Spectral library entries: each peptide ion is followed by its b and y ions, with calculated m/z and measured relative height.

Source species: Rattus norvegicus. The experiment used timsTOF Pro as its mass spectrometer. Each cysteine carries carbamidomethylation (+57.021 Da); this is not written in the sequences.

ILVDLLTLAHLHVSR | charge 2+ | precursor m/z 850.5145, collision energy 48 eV
361.22 33 y3
441.27 40 b4
498.28 86 y4
554.35 45 b5
611.36 58 y5
667.44 42 b6
748.42 71 y6
768.49 8 b7
819.46 92 y7
932.54 100 y8
1033.59 29 y9
1089.67 42 b10
1146.67 37 y10
1202.75 32 b11
1259.76 30 y11
1374.79 13 y12
1473.85 23 y13

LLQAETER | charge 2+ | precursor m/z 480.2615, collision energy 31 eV
304.16 15 y2
405.21 36 y3
426.27 25 b4
534.25 51 y4
605.29 58 y5
733.35 100 y6
846.43 53 y7

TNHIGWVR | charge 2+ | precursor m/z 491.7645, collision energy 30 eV
353.16 38 b3
460.27 23 y3
466.24 27 b4
517.29 82 y4
523.26 31 b5
630.37 100 y5
709.34 37 b6
767.43 30 y6